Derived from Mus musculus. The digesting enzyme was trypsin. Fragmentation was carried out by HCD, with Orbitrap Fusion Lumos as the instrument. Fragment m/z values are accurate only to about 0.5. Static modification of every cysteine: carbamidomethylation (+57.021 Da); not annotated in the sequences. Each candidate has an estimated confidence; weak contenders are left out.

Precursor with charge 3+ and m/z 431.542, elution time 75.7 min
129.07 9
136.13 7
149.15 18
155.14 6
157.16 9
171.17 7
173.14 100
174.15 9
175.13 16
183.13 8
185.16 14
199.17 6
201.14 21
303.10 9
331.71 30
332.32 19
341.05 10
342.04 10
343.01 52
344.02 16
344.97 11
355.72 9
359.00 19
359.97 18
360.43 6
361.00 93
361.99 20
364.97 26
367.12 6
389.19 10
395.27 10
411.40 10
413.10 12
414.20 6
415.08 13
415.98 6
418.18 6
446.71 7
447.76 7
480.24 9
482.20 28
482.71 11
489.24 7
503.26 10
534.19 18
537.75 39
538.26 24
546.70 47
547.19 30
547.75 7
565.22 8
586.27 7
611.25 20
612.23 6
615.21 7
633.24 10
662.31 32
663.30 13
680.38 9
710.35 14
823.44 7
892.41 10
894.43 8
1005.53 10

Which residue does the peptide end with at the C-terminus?
R, that is, arginine.

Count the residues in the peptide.
11 residues.

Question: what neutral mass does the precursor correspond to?
Neutral mass = 3 × (m/z − 1.00728) = 1291.604 Da.

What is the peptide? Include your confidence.
SIEADDPFKDR
Estimated probability: 0.99

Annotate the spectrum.
y1-H2O at 157.16 | a2 at 173.14 | y1 at 175.13 | b2-H2O at 183.13 | b2 at 201.14 | y5++ at 331.71 | b7-H2O++ at 355.72 | b7++ or y9+++ at 364.97 | y6++ at 389.19 | y3 at 418.18 | y7++ at 446.71 | y8++ at 482.20 | y9-H2O++ at 537.75 | y9++ at 546.70 | y4 at 565.22 | y5 at 662.31 | y5 isotope at 663.30 | b7-H2O at 710.35 | y7 at 892.41

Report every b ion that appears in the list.
b2.

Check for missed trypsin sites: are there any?
1 missed, following K9.

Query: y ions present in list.
y1, y3, y4, y5, y6, y7, y8 and y9.